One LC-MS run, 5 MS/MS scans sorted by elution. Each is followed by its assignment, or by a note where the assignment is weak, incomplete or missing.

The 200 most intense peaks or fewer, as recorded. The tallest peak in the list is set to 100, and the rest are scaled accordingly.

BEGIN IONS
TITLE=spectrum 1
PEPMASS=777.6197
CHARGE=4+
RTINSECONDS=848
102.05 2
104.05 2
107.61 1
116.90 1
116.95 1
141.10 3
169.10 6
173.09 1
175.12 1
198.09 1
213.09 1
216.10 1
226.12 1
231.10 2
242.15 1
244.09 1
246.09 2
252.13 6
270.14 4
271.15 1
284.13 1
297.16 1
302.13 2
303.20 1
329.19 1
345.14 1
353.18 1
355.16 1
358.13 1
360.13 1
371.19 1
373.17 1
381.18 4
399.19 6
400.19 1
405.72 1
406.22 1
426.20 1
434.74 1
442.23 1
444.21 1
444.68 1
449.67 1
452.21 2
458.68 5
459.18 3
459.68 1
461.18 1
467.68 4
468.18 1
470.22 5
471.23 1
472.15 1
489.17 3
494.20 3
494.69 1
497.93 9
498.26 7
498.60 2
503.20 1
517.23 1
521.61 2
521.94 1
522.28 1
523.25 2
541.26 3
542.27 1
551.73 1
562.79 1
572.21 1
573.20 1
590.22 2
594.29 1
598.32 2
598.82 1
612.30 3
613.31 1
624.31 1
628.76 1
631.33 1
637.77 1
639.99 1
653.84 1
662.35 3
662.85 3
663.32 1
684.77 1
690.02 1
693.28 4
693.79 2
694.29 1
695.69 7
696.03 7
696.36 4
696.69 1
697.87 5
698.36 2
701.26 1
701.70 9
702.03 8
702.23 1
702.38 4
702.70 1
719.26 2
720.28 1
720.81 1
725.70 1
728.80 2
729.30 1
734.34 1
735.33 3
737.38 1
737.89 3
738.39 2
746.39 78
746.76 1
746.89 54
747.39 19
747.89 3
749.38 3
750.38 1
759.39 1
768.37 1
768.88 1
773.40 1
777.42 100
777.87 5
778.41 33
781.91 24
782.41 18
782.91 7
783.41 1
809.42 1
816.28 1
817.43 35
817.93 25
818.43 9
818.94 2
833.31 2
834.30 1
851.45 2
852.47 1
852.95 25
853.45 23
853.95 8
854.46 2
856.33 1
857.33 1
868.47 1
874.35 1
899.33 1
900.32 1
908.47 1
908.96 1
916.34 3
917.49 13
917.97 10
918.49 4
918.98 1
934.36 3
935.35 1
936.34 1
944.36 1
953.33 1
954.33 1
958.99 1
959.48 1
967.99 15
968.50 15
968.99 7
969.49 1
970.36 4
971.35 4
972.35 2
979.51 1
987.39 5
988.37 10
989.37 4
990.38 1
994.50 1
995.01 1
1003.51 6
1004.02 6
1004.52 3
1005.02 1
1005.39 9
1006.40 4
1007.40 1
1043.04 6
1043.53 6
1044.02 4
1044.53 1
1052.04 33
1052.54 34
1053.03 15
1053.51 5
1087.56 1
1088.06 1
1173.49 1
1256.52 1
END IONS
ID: MNNETENTAPATEAAAPAQAQQPATGGRGPR
Probability correct: 99%
Elemental formula: C125H203N43O48S
Mass error: +0.3 ppm
Matched intensity: 68%
Taxon: Akkermansia muciniphila
Stretches of unproven order: M1-N2, T12-E13, P23-R28, G29-P30
Marked peaks: y1 175.12, y3 329.19, y9 868.47, y9^2 434.74, y11^2 562.79, y12^2 598.32, y13^2 662.35, y14^2 697.87, y15^2 746.39, y15^3 497.93, y16^2 781.91, y16^3 521.61, y17^2 817.43, y18^2 852.95, y20^2 967.99, y21^2 1003.51, y22^2 1052.04, y22^3 701.70, y23^2 1087.56, b2 246.09, b3 360.13, b4 489.17, b5 590.22, b6 719.26, b7 833.31, b8 934.36, b9 1005.39, b11 1173.49, y9-NH3 851.45, y10-NH3 979.51, y13-NH3^2 653.84, y15-H2O^2 737.38, y16-NH3^2 773.40, y19-H2O^2 908.47, y20-H2O^2 958.99, y20-NH3^2 959.48, y21-H2O^2 994.50, y22-H2O^2 1043.04, b4-NH3 472.15, b5-H2O 572.21, b5-NH3 573.20, b6-H2O 701.26, b7-NH3 816.28, b8-H2O 916.34, b9-H2O 987.39, b9-NH3 988.37, b12-H2O 1256.52, a4 461.18, AP-CO internal 141.10, AP internal 169.10, TA internal 173.09, NT-H2O internal 198.09, ET-H2O internal 213.09, NT internal 216.10, QP internal 226.12, ET internal 231.10, NE internal 244.09, TAP-H2O internal 252.13, TAP internal 270.14, GGR internal 271.15, ATE-H2O internal 284.13, PAQ internal 297.16, ATE internal 302.13, NET internal 345.14, NNE internal 358.13, ATEA internal 373.17, PATE internal 399.19, PATEA internal 470.22, PATEAA internal 541.26, PAQAQQ internal 624.31, imm. E 102.05, imm. M 104.05, PATE internal+i 400.19, PATEA internal+i 471.23, y15^3+i 498.26, y15^3+2i 498.60, y16^3+i 521.94, y16^3+2i 522.28, PATEAA internal+i 542.27, y12^2+i 598.82, y13^2+i 662.85, y14^2+i 698.36, y22^3+i 702.03, y15^2+i 746.89, y15^2+2i 747.39, y16^2+i 782.41, y16^2+2i 782.91, y16^2+3i 783.41, y17^2+i 817.93, y17^2+2i 818.43, y17^2+3i 818.94, y18^2+i 853.45, y18^2+2i 853.95, y19-H2O^2+i 908.96, y20^2+i 968.50, y20^2+2i 968.99, y20^2+3i 969.49, b9-NH3+i 989.37, b9-NH3+2i 990.38, y21^2+i 1004.02, y21^2+2i 1004.52, y21^2+3i 1005.02, b9+i 1006.40, b9+2i 1007.40, y22-H2O^2+i 1043.53, y22^2+i 1052.54, y22^2+2i 1053.03, y23^2+i 1088.06

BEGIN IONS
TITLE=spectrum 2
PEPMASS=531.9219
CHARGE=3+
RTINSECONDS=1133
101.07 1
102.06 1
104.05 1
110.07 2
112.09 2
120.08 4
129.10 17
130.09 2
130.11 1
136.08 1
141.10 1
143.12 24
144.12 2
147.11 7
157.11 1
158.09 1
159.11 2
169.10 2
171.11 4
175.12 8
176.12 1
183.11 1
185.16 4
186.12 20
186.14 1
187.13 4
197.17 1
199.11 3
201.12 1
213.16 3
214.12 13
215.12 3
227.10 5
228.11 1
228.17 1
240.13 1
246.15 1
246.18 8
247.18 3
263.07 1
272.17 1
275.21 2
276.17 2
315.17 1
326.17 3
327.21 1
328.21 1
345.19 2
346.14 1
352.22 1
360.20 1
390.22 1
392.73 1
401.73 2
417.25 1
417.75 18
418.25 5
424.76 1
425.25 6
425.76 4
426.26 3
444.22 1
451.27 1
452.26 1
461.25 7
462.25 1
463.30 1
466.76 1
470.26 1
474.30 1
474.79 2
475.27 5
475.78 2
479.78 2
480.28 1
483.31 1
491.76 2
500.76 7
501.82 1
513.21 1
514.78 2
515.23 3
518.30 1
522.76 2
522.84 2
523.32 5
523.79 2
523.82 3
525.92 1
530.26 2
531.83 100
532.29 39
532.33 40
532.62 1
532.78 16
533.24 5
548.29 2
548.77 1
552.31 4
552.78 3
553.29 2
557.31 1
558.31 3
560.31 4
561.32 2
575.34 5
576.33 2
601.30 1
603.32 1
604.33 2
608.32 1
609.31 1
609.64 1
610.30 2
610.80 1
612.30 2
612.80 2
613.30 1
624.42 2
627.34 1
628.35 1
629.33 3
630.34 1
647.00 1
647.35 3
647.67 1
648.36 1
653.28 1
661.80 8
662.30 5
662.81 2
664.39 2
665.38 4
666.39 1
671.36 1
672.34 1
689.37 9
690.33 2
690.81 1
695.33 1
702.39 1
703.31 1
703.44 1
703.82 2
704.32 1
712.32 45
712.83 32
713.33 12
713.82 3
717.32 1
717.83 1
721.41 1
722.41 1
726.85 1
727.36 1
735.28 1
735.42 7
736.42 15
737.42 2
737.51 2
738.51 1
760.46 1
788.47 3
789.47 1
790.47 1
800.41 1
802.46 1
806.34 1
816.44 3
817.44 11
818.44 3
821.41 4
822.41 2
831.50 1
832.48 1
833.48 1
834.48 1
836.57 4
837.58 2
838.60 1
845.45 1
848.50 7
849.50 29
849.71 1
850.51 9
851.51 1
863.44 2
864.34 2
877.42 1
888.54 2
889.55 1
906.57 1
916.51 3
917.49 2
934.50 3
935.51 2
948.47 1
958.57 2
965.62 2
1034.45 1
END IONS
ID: GITCDRCGVEVTNAR
Probability correct: 99%
Elemental formula: C62H108N22O23S2
Mass error: +2.5 ppm
Matched intensity: 22%
Taxon: Akkermansia muciniphila
Stretches of unproven order: G1-I2, G8-E10
Marked peaks: y1 175.12, y2 246.15, y3 360.20, y4 461.25, y5 560.31, y8 845.45, y9 948.47, y10^2 552.78, y11^2 610.30, y12^2 661.80, y13^2 712.32, b2 171.11, b10 1034.45, y1-H2O 157.11, y1-NH3 158.09, y4-NH3 444.22, y6-NH3 672.34, y12-NH3^2 653.28, a2 143.12, p-H2O^3 525.92, VTN internal 315.17, imm. E 102.06, imm. R-NH3 112.09, a2+i 144.12, y1+i 176.12, y4+i 462.25, y10^2+i 553.29, y5+i 561.32, y11^2+i 610.80, y12^2+i 662.30, y12^2+2i 662.81, y13^2+i 712.83, y13^2+2i 713.33, y13^2+3i 713.82
Probable second peptide in the scan: NVIAFRDVK (2+), giving y1 147.11, b2 214.12, y2 246.18, b3 327.21, y6 735.42, b7 816.44, y7 848.50

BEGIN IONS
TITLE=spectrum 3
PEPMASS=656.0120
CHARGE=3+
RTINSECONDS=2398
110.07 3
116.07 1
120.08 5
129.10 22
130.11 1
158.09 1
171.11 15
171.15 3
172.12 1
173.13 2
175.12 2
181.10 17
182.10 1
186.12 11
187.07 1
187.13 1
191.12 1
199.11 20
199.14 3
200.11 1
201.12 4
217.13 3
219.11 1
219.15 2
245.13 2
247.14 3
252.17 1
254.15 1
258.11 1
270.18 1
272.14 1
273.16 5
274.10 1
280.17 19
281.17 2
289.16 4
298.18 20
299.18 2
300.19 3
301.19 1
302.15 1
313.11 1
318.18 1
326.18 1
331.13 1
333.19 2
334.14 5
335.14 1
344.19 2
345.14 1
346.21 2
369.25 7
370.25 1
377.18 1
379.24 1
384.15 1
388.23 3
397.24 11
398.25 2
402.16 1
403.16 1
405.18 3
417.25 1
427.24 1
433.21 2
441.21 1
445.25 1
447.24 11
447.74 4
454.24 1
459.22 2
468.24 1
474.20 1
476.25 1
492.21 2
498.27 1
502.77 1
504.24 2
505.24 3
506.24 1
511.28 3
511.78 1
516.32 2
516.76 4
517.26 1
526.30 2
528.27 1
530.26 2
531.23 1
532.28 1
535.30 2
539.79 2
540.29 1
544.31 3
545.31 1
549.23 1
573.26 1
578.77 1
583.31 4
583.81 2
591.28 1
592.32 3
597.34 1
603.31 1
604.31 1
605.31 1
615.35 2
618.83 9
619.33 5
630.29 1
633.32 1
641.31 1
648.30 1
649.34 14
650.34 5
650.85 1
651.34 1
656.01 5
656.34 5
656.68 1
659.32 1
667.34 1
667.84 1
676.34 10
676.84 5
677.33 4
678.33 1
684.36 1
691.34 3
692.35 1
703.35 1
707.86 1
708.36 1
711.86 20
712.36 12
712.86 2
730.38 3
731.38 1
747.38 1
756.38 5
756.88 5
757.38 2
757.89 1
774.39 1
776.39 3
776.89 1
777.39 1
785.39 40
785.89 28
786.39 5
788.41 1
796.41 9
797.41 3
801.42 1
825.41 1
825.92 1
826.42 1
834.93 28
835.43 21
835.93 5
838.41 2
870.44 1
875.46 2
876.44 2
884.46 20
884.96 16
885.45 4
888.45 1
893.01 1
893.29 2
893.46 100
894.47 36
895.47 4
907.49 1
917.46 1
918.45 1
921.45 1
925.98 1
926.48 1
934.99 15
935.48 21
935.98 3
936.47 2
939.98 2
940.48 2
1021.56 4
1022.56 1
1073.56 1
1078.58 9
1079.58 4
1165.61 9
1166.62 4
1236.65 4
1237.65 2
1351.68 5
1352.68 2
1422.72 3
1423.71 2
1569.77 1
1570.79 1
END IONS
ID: DADKHLGRTVNRDIEAR
Probability correct: 35%
Alternative assignments: none of these - 65%
Marked peaks: y1 175.12, y5 603.31, y9 1073.56, y10^2 615.35, b2 187.07, b8 893.46, b8^2 447.24, b11^2 604.31, b14^2 796.41, y1-NH3 158.09, b5-H2O 549.23, b8-H2O 875.46, b8-NH3 876.44, a3 274.10, p^3 656.01, imm. H 110.07, b8^2+i 447.74, b8+i 894.47, b8+2i 895.47
Probable second peptide in the scan: FILHYNFPPFSVGDTGR (3+), giving y3 333.19, y5 505.24, y7 691.34, b6 788.41, y8 838.41, b7 935.48

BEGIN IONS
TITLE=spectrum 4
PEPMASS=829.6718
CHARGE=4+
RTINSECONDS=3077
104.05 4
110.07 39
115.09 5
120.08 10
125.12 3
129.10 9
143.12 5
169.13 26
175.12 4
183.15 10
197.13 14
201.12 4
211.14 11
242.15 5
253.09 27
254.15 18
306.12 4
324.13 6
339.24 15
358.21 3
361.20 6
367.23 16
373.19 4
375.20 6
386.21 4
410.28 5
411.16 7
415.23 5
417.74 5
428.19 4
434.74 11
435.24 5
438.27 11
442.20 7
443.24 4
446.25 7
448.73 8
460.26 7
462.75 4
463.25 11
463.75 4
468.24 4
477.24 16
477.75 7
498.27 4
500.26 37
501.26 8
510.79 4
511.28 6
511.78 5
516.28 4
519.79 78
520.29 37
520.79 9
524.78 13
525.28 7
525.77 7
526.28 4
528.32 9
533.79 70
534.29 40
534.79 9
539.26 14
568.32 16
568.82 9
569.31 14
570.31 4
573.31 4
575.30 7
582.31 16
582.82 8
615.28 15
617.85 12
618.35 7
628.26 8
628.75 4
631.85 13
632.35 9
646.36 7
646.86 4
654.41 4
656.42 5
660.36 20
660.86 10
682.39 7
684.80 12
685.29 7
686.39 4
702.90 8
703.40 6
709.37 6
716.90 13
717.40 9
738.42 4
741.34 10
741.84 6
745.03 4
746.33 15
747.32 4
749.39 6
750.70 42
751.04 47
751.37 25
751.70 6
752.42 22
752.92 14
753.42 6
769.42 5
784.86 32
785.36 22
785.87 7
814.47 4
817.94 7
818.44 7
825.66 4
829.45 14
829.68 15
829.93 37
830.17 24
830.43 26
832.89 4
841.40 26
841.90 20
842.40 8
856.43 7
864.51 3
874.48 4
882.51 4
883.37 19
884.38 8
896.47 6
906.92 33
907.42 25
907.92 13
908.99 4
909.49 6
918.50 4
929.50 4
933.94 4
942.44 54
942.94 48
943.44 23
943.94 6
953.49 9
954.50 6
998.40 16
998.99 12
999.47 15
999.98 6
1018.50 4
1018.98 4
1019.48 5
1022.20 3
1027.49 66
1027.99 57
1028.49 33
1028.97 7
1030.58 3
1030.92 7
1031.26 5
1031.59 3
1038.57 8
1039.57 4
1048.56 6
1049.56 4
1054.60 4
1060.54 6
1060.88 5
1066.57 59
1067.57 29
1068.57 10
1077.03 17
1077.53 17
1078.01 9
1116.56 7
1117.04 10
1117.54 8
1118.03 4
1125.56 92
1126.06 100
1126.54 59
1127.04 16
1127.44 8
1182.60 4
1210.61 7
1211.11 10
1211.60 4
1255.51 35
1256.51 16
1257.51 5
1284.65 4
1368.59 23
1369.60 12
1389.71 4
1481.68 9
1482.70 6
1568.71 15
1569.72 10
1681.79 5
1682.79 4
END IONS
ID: HDASKPLFGLPVGIAMLSLIEQDHMDGGPNR
Probability correct: 99%
Elemental formula: C145H231N41O44S2
Mass error: +1.2 ppm
Matched intensity: 72%
Taxon: Akkermansia muciniphila
Stretches of unproven order: H1-D2, P6-L7, E21-Q22, P29-N30
Marked peaks: y1 175.12, y3 386.21, y5 500.26, y6 615.28, y7 746.33, y8^2 442.20, y9 998.40, y11 1255.51, y11^2 628.26, y12 1368.59, y12^2 684.80, y13 1481.68, y13^2 741.34, y14 1568.71, y14^2 784.86, y15 1681.79, y15^2 841.40, y16^2 906.92, y17^2 942.44, y18^2 998.99, y19^2 1027.49, y20^2 1077.03, y21^2 1125.56, y21^3 750.70, y23^2 1210.61, y24^3 856.43, b2 253.09, b3 324.13, b4 411.16, b5 539.26, b7 749.39, b7^2 375.20, b8 896.47, b8^2 448.73, b9 953.49, b9^2 477.24, b10 1066.57, b10^2 533.79, b11^2 582.31, b12^2 631.85, b13^2 660.36, b14^2 716.90, b15^2 752.42, b16^2 817.94, b17^2 874.48, y15-NH3^2 832.89, y19-NH3^2 1018.98, y21-NH3^2 1117.04, b3-H2O 306.12, b9-H2O^2 468.24, b10-H2O 1048.56, b10-H2O^2 524.78, b11-H2O^2 573.31, b18-H2O^2 908.99, a10 1038.57, PV-CO internal 169.13, PL-CO internal 183.15, PV internal 197.13, LS internal 201.12, PL internal 211.14, GIA internal 242.15, PVG internal 254.15, KPL internal 339.24, PLF internal 358.21, GLPV internal 367.23, GIAM internal 373.19, PLFG internal 415.23, PVGIA internal 438.27, PLFGL internal 528.32, PVGIAM internal 569.31, imm. M 104.05, imm. H 110.07, imm. F 120.08, b9^2+i 477.75, y5+i 501.26, b10-H2O^2+i 525.28, b10^2+i 534.29, b10^2+2i 534.79, b11^2+i 582.82, y11^2+i 628.75, b12^2+i 632.35, b13^2+i 660.86, b14^2+i 717.40, y13^2+i 741.84, y7+i 747.32, y21^3+i 751.04, y21^3+2i 751.37, y21^3+3i 751.70, b15^2+i 752.92, b15^2+2i 753.42, y14^2+i 785.36, y14^2+2i 785.87, b16^2+i 818.44, y15^2+i 841.90, y15^2+2i 842.40, y16^2+i 907.42, y16^2+2i 907.92, b18-H2O^2+i 909.49, y17^2+i 942.94, y17^2+2i 943.44, y17^2+3i 943.94, y19-NH3^2+i 1019.48, y19^2+i 1027.99, y19^2+2i 1028.49, a10+i 1039.57, b10-H2O+i 1049.56, b10+i 1067.57, b10+2i 1068.57, y21-NH3^2+i 1117.54, y21^2+i 1126.06, y23^2+i 1211.11, y23^2+2i 1211.60, y11+i 1256.51, y11+2i 1257.51, y12+i 1369.60, y14+i 1569.72, y15+i 1682.79

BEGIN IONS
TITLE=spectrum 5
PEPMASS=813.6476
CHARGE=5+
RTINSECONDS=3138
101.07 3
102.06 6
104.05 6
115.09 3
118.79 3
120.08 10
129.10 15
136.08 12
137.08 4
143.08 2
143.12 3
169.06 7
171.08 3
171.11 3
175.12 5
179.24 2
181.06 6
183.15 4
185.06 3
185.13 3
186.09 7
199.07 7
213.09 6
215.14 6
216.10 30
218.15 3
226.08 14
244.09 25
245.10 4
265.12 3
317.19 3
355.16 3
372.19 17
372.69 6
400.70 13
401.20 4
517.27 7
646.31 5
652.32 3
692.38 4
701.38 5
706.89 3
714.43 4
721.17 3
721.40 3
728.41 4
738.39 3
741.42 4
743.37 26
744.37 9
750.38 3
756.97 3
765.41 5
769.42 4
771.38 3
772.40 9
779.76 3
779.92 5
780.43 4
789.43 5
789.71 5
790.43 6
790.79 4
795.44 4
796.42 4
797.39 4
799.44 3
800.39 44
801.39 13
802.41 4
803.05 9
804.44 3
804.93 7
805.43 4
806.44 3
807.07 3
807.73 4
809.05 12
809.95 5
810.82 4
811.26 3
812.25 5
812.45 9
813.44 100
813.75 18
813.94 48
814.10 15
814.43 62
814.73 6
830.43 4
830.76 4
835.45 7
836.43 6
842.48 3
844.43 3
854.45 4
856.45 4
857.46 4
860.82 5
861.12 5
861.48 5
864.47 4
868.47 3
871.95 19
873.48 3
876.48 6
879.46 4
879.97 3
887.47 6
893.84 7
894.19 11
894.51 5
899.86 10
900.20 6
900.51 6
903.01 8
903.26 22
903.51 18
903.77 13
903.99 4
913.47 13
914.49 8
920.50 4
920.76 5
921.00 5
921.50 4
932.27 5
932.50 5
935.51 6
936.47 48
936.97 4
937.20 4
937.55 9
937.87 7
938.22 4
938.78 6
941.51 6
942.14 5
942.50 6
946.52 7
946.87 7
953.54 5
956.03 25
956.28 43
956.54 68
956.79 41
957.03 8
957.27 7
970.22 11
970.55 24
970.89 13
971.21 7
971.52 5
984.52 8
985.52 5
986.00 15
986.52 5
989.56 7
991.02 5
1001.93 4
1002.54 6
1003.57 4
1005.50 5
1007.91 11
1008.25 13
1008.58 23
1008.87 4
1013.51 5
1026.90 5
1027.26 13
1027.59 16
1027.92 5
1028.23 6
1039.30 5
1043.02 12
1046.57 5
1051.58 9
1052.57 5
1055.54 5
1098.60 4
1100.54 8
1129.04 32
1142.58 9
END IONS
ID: NEPDPAFSLKPVAARLSELLGKDVKFVSAAIGPEAEAAR
Probability correct: 90%
Elemental formula: C182H295N49O56
Mass error: +6.7 ppm
Matched intensity: 18%
Taxon: Akkermansia muciniphila
Stretches of unproven order: N1-E2, P3-A14, R15-V27, A35-E36
Marked peaks: y1 175.12, y3 317.19, y5 517.27, y6 646.31, y7 743.37, y7^2 372.19, y8 800.39, y8^2 400.70, y9 913.47, y10 984.52, y11 1055.54, y12 1142.58, y25^3 876.48, b2 244.09, y15-NH3^2 750.38, y16-H2O^2 799.44, y18-H2O^2 921.00, b2-H2O 226.08, a2 216.10, GPEA internal 355.16, imm. E 102.06, imm. F 120.08, b2+i 245.10, y7^2+i 372.69, y8^2+i 401.20, y7+i 744.37, y8+i 801.39, y18-H2O^2+i 921.50, y10+i 985.52, y10+2i 986.52

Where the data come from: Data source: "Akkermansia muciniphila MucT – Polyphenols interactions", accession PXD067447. The sample derives from Akkermansia muciniphila ATCC BAA-835. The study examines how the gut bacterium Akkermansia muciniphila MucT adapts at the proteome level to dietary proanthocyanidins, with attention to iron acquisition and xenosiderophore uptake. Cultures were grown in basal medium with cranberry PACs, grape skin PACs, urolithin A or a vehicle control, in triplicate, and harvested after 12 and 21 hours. The sample: strain: MucT (ATCC BAA-835); material: cells; medium: basal medium; treatment: vehicle control; time: 12 h. Digestion was done with trypsin. Instrument = Orbitrap Exploris 480; fragmentation = HCD.